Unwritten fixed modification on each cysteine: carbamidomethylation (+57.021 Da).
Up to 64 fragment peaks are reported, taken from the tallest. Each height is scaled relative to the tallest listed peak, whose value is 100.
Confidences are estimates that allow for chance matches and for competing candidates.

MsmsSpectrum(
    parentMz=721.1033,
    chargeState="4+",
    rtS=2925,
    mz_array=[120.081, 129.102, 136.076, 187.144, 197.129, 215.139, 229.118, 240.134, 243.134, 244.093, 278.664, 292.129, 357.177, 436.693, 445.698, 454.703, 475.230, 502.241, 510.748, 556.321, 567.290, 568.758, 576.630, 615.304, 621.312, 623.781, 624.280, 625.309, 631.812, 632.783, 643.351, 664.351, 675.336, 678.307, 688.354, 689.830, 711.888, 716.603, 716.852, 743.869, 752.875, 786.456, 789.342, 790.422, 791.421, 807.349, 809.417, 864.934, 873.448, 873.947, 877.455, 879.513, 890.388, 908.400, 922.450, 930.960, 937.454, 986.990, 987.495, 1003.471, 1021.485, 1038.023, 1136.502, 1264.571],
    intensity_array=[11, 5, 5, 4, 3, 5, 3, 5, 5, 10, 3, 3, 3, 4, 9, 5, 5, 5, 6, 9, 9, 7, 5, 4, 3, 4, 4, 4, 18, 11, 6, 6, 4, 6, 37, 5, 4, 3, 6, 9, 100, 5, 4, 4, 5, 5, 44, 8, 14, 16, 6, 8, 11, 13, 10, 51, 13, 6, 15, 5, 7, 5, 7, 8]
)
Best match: EKEYQETIDQIELELATAKNDMNR
Confidence: very high, 99%
Alternatives: -
Molecular formula: C121H197N33O46S
Matched intensity: 81%
Labelled peaks: imm Y at 136.08; int. TI-CO at 187.14; int. TI-H2O at 197.13; int. TI at 215.14; int. ID at 229.12; b2-H2O at 240.13; int. IE at 243.13; int. DQ at 244.09; int. YQ at 292.13; int. IDQ at 357.18; b7-H2O++ at 445.70; b7++ at 454.70; y8++ at 475.23; b8-H2O++ at 502.24; y9++ at 510.75; y10++ at 567.29; b9++ at 568.76; b10-H2O++ at 623.78; b10-NH3++ at 624.28; y11++ at 631.81; b10++ at 632.78; b5 at 678.31; y12++ at 688.35; prec-H2O++++ at 716.60; prec-NH3++++ at 716.85; y13-H2O++ at 743.87; y13++ at 752.88; b6-H2O at 789.34; b6 at 807.35; y14++ at 809.42; y15-NH3++ at 864.93; y15++ at 873.45; y15++ 13C at 873.95; b7-H2O at 890.39; b7 at 908.40; b15-H2O++ at 922.45; y16++ at 930.96; y17++ at 987.50; b8-H2O at 1003.47; b8 at 1021.49; y18++ at 1038.02; b9 at 1136.50; b10 at 1264.57

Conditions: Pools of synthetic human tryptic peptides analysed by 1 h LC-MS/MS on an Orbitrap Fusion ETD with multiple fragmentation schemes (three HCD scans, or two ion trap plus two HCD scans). Experimental condition: run type: standard. Fragmentation: HCD. The peptides are synthetic standards.